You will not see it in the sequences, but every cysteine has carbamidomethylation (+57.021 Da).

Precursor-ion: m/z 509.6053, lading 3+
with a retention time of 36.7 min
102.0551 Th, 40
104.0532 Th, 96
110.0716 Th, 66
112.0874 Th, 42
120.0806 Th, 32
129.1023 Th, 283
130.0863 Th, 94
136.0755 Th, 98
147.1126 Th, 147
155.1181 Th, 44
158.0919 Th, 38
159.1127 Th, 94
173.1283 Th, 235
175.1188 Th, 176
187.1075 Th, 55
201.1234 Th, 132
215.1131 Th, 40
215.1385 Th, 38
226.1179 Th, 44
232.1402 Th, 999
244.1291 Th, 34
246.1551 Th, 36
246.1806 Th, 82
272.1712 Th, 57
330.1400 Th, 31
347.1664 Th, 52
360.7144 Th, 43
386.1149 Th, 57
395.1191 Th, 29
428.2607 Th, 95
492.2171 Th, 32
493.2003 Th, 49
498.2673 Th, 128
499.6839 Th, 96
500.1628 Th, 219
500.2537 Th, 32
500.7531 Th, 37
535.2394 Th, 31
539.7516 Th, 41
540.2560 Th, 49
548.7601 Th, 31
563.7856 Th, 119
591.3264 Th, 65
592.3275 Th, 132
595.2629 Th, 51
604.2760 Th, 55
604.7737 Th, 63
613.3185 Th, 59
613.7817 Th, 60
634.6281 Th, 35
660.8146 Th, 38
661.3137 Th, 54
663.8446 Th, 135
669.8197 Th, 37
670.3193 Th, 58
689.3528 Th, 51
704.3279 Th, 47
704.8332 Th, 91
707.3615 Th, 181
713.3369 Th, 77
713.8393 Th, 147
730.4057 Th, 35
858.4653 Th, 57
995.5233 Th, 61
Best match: LSTVMHQQQEVVK (0.99)
Modifications: none; Theoretical neutral mass: 1525.7923 Da; Explained intensity: 34%; Observed mass: 1525.794 Da
Assigned peaks:
147.1126	y1 +K
246.1806	y2 +V
173.1283	y3²⁺ +V
730.4057	y6 +QQE
858.4653	y7 +Q
995.5233	y8 +H
498.2673	y8²⁺
563.7856	y9²⁺ +M
613.3185	y10²⁺ +V
663.8446	y11²⁺ +T
707.3615	y12²⁺ +S
201.1234	b2 +LS
129.1023	y1-H2O
130.0863	y1-NH3
102.0551	E immonium
104.0532	M immonium
110.0716	H immonium

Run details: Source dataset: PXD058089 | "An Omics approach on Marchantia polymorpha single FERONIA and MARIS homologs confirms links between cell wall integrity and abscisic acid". Biological source: Marchantia polymorpha. Conditions of this sample: run type: fraction series; material: thallus with rhizoids; pooled conditions: Tak-1, Tak-2, Mpfer-1, Mpmri-1; extract: strong cation exchange fractionation; fraction: SCX fraction 8. The proteins underwent trypsin digestion. The instrument in this experiment was Q Exactive Plus; ions were fragmented by HCD.